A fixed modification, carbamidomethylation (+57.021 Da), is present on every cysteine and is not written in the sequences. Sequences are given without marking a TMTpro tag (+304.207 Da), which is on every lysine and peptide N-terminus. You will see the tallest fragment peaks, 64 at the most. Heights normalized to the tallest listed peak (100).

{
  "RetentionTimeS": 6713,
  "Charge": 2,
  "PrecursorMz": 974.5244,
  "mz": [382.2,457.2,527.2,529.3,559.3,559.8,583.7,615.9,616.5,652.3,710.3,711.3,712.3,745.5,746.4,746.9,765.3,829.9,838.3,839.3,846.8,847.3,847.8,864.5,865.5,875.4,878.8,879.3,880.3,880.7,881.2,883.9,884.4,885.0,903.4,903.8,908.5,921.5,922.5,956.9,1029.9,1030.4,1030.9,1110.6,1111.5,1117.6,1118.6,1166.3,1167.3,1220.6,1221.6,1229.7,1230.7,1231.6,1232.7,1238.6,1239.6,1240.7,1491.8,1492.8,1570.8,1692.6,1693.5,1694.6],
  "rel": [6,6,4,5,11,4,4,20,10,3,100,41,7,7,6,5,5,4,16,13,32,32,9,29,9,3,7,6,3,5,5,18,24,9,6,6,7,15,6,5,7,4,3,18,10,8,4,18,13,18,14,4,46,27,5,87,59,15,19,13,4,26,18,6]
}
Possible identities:
1. VLEVYTTQPGVQFY	0.85
Calculated mass: 1947.0314 Da
Error: +1.5 ppm
Bond coverage: 5 of 13
Source protein: Aldose 1-epimerase (GALM, F7GQT3)
Protein positions: 268-281
Precursor neutral mass: 1947.034 Da
Termini: one end was not made by the enzyme
Peak annotations:
  457.2 y3
  710.3 y6
  711.3 y6 isotope
  745.5 b4
  838.3 y7
  908.5 b5
  921.5 y8-18
  1110.6 b7
  1111.5 b7 isotope
  1220.6 b8-18
  1238.6 b8
  1239.6 b8 isotope
  1491.8 b11
  1492.8 b11 isotope

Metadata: Derived from Macaca mulatta. Experimental condition: run type: fraction series; material: seminal fluid; mixed conditions: pre-THC, moderate THC, heavy THC and post-discontinuation samples plus pooled reference. The peptides come from proteins digested with trypsin. Measurements were performed with Orbitrap Fusion as the instrument. Fragment m/z values are accurate only to about 0.5.